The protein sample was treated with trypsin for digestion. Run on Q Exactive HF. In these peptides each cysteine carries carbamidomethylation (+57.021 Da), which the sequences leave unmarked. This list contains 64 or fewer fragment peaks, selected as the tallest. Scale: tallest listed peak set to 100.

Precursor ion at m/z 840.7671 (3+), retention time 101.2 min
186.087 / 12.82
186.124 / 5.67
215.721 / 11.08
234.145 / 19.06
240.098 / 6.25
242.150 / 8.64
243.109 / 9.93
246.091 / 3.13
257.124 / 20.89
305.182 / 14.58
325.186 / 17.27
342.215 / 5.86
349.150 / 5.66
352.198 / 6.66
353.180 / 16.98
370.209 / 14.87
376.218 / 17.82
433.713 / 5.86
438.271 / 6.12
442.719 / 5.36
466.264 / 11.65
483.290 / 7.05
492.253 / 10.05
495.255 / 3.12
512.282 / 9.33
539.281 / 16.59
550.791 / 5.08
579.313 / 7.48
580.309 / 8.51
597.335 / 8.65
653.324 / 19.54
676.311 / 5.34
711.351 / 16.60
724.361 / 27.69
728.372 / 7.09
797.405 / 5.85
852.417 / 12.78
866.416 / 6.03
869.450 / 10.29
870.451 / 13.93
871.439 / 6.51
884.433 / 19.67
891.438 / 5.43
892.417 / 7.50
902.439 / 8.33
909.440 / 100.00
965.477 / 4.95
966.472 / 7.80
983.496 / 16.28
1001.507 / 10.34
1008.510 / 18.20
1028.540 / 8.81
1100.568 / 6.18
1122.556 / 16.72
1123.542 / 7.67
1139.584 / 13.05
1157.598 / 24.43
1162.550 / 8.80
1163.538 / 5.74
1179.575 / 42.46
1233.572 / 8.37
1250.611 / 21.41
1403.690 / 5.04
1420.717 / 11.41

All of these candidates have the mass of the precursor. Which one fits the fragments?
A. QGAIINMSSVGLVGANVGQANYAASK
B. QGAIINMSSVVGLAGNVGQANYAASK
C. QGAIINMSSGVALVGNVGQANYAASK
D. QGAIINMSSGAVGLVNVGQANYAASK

The peptide is QGAIINMSSVVGLAGNVGQANYAASK (B).

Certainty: 0.99
Identified fragments:
234.145	y2
305.182	y3
376.218	y4
539.281	y5
653.324	y6
724.361	y7
852.417	y8
909.440	y9
1008.510	y10
1122.556	y11
1179.575	y12
1250.611	y13
1420.717	y15
186.087	b2
257.124	b3
370.209	b4
483.290	b5
597.335	b6
728.372	b7
902.439	b9
1001.507	b10
1100.568	b11
1157.598	b12
891.438	y9-H2O
892.417	y9-NH3
1162.550	y12-NH3
1403.690	y15-NH3
240.098	b3-NH3
352.198	b4-H2O
353.180	b4-NH3
466.264	b5-NH3
580.309	b6-NH3
711.351	b7-NH3
884.433	b9-H2O
983.496	b10-H2O
1139.584	b12-H2O
342.215	a4
242.150	internal-GAI
243.109	internal-AGN
246.091	internal-NM
349.150	internal-ANY